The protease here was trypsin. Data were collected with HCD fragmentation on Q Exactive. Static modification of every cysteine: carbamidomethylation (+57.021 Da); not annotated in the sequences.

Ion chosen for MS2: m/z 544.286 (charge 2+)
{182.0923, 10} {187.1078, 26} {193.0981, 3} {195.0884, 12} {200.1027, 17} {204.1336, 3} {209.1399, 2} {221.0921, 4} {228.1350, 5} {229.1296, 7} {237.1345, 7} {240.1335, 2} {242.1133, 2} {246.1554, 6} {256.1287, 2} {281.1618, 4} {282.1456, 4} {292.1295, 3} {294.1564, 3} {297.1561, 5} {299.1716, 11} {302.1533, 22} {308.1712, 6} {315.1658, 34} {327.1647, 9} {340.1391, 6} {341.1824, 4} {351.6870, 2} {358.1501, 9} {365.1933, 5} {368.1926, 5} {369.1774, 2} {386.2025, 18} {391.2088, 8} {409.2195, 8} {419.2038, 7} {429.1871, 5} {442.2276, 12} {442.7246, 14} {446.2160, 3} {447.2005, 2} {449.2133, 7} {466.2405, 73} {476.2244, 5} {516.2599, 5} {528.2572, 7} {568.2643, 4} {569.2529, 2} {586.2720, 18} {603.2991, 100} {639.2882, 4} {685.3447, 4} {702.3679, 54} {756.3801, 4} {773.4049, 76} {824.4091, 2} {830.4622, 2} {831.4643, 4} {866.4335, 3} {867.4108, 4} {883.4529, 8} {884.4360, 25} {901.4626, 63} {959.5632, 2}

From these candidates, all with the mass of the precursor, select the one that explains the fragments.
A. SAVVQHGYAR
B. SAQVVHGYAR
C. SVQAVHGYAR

It is C, SVQAVHGYAR. Count the b and y ions that match: 5 for A, 8 for B and 12 for C.

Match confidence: almost certain
Ions assigned:
246.1554  y2
409.2195  y3
466.2405  y4
603.2991  y5
302.1533  y5++
702.3679  y6
351.6870  y6++
773.4049  y7
901.4626  y8
187.1078  b2
315.1658  b3
386.2025  b4
229.1296  y2-NH3
391.2088  y3-H2O
449.2133  y4-NH3
586.2720  y5-NH3
685.3447  y6-NH3
756.3801  y7-NH3
884.4360  y8-NH3
442.7246  y8-NH3++
297.1561  b3-H2O
368.1926  b4-H2O
369.1774  b4-NH3
824.4091  b8-H2O
193.0981  internal GY-CO
195.0884  internal HG
200.1027  internal QA
209.1399  internal VH-CO
221.0921  internal GY
228.1350  internal VQ
237.1345  internal VH
292.1295  internal GYA
294.1564  internal VHG
299.1716  internal VQA
308.1712  internal AVH
358.1501  internal HGY
365.1933  internal AVHG
429.1871  internal HGYA